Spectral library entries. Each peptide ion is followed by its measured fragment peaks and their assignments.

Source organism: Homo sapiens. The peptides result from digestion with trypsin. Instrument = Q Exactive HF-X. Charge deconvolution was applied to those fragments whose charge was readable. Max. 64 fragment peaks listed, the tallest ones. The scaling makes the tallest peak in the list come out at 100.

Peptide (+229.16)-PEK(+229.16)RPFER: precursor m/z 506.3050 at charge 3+
```text
m_z=101.071 int=3
m_z=102.055 int=5 ion=imm E
m_z=110.072 int=20
m_z=112.087 int=9 ion=imm R-NH3
m_z=115.087 int=4
m_z=116.071 int=4
m_z=120.081 int=8 ion=imm F
m_z=136.076 int=8
m_z=155.126 int=7
m_z=156.124 int=6
m_z=157.109 int=6 ion=y1-H2O
m_z=158.093 int=6 ion=y1-NH3
m_z=158.130 int=4
m_z=158.137 int=5
m_z=173.150 int=6
m_z=175.120 int=51 ion=y1
m_z=176.160 int=4
m_z=186.154 int=4
m_z=188.160 int=5
m_z=230.171 int=69 ion=whole tag
m_z=248.182 int=4
m_z=287.198 int=5
m_z=313.245 int=3
m_z=376.277 int=11
m_z=386.261 int=3
m_z=391.195 int=2
m_z=407.267 int=3 ion=b3++
m_z=424.251 int=3
m_z=447.314 int=4
m_z=456.267 int=8 ion=b2
m_z=500.303 int=4 ion=precursor-H2O+++
m_z=548.284 int=8 ion=y4
m_z=593.381 int=2
m_z=602.340 int=4
m_z=663.387 int=3 ion=b7-NH3++
m_z=680.460 int=2
m_z=905.544 int=4
m_z=924.605 int=3
m_z=927.605 int=8
m_z=952.599 int=6 ion=b4-NH3
m_z=969.627 int=3 ion=b4
m_z=1011.512 int=5
m_z=1044.619 int=3 ion=y6-NH3
m_z=1061.646 int=6 ion=y6
m_z=1185.751 int=2
m_z=1188.666 int=5
m_z=1196.719 int=4 ion=b6-NH3
m_z=1205.685 int=10
m_z=1231.759 int=3
m_z=1287.741 int=4
m_z=1299.745 int=20
m_z=1314.798 int=16
m_z=1318.761 int=7
m_z=1327.738 int=5
m_z=1341.751 int=17
m_z=1343.757 int=29
m_z=1359.781 int=53
m_z=1360.803 int=23
m_z=1361.922 int=6
m_z=1456.870 int=23
m_z=1474.883 int=12
m_z=1499.878 int=49
m_z=1516.903 int=100 ion=precursor
m_z=1517.037 int=7
```
Certainty: fairly high